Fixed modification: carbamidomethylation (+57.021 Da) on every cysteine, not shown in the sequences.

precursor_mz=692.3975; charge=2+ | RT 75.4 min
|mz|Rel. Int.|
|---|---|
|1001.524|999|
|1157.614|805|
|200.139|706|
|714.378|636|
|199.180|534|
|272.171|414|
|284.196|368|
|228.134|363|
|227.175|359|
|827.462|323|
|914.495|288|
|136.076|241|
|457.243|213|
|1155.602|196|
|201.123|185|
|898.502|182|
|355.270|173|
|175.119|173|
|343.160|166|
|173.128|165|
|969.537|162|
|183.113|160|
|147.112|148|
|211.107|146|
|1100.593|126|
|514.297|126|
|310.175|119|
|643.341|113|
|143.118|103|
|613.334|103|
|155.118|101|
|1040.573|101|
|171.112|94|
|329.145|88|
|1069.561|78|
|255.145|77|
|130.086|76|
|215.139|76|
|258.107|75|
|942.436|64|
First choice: LLGVSSLAELEPR
Confidence: high
Formula: C61H106N16O20
Precursor mass error: +2.5 ppm
Matched intensity: 63%
Bond coverage: 10 of 12
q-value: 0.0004
Marked peaks:
  1001.524 y9
  1157.614 y11
  714.378 y6
  199.180 a2
  272.171 y2
  284.196 b3
  227.175 b2
  827.462 y7
  914.495 y8
  201.123 SL internal
  175.119 y1
  173.128 SL-CO internal
  183.113 SL-H2O internal
  1100.593 y10
  514.297 y4
  643.341 y5
  143.118 LG-CO internal
  171.112 LG internal
  255.145 y2-NH3

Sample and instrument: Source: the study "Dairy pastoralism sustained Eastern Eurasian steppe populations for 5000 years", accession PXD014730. Enzyme used for proteolysis: trypsin. Data were collected on Q Exactive.